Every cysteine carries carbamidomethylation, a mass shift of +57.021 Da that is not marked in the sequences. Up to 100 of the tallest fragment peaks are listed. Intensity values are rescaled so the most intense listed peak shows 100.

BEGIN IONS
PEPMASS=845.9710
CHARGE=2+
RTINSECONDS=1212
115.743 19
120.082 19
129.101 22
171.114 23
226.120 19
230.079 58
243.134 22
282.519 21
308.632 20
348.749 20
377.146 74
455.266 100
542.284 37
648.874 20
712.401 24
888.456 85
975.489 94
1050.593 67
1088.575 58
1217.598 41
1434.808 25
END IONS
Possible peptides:
#1 VAIEEVPQIKEPPNK, probability 90%
Modifications: none; Error: -1.6 ppm; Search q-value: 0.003; From protein: Ricin B lectin domain-containing protein (H312_02904, A0A059EYA7); Protein positions: 285-299
Annotated peaks:
129.101 y1-H2O
171.114 b2
455.266 y4
542.284 b5
712.401 y6
1050.593 y9

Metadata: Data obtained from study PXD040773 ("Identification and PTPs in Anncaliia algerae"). The biological source of the sample is Anncaliia algerae. Spores germinated 2 h at 20 °C; polar tubes sonicated and purified by centrifugation; proteins extracted (total SDS/DTT, SDS, or sequential SDS then DTT), trypsin digested; nano-LC C18, Q Exactive HF-X, data-dependent acquisition, Mascot search. Conditions of this sample: material: purified polar tubes from germinated spores; extract: total extract: 2.5% SDS with 100 mM DTT. Proteolysis was carried out with trypsin. Fragmentation method: HCD.